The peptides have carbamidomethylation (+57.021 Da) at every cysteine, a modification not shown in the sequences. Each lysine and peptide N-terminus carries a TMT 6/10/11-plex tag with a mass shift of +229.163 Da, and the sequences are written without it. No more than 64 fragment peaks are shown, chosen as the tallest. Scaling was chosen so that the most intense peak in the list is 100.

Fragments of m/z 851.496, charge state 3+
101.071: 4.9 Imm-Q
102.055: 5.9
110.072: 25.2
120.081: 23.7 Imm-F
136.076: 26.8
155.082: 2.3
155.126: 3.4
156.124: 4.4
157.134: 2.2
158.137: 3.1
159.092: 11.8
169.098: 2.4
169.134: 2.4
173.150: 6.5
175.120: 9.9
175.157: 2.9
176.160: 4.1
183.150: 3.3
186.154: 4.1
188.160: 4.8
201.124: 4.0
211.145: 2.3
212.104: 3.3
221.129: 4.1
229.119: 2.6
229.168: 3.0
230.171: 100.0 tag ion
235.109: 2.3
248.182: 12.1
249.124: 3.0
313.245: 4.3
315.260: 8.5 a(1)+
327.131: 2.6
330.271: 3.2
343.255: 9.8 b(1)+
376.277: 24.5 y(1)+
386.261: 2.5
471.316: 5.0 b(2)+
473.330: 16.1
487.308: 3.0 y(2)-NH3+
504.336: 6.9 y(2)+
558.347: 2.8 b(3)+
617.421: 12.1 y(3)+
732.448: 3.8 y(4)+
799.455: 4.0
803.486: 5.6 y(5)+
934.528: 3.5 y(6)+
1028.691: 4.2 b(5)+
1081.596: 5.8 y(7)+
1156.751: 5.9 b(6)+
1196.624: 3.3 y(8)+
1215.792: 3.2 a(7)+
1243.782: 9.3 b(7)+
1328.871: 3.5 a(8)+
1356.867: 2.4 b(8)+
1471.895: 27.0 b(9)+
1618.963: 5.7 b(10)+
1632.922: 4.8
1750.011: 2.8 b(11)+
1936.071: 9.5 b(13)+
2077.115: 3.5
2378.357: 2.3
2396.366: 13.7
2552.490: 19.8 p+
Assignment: IQSLKQSIDFMADLQK
Certainty: 99%
Modified residues: only the fixed ones | Chemical formula: C106[13C]12H197N24[15N]3O32S | Bond coverage: 14 of 15 | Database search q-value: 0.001 | Species: Homo sapiens | Measured neutral mass: 2551.466 Da | Residues whose order the peaks leave open: L4-K5

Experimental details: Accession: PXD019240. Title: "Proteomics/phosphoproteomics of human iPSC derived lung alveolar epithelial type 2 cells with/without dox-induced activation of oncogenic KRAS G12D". Sampled organism(s): Homo sapiens. Sample conditions: strain: iPSC line with NKX2-1 GFP and SFTPC tdTomato reporters; material: iPSC-derived alveolar epithelial type 2 cells; genotype: doxycycline-inducible KRAS G12D in AAVS1; extract: whole proteome; tmt mix: doxycycline vs vehicle. The proteins were cleaved with trypsin. Mass spectrometer: Q Exactive HF-X. Charge deconvolution was applied to those fragments whose charge was readable.